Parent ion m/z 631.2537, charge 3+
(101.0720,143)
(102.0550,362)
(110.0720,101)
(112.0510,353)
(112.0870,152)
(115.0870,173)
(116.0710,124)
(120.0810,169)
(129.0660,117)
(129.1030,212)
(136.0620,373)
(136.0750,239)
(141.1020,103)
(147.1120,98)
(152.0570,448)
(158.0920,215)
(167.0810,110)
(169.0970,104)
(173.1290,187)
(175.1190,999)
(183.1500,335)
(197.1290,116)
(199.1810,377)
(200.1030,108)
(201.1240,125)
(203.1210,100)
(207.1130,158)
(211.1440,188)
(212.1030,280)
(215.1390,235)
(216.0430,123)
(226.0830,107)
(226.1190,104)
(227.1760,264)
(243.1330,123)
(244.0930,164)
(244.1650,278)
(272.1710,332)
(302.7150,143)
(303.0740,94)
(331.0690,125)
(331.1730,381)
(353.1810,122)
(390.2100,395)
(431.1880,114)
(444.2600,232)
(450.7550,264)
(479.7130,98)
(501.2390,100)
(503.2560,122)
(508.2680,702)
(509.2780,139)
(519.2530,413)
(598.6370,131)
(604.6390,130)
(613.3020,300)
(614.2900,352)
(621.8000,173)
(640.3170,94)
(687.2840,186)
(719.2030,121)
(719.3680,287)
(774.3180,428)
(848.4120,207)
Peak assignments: 175.12 is y1, 390.21 is y4, 519.25 is y5, 719.37 is y7, 848.41 is y8, 501.24 is y5-H2O, 101.07 is a1, 158.09 is a2, 102.06 is imm. E, 112.09 is imm. R-NH3
Putative peptide: QGS(ph)GS(ph)QEPLESIEGTGR, fairly high
PTMs: phosphorylation on S3 and phosphorylation on S5
Chemical formula: C69H116N22O36P2
Intensity explained: 23%
Bond coverage: 5 of 16
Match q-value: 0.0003
Source protein: Bromodomain protein-3 (bdp-3, V5IPQ4)

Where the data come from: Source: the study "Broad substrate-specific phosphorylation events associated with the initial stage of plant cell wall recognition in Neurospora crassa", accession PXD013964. Source organism: Neurospora crassa. Sample details: strain: FGSC 2489; genotype: wild type; medium: Vogel's salts, pre-grown on 2% sucrose; treatment: glucomannodextrins; dose: 2 mM; time: 2 minute; extract: IMAC phosphopeptide enrichment. The peptides come from proteins digested with trypsin. Recorded on Q Exactive.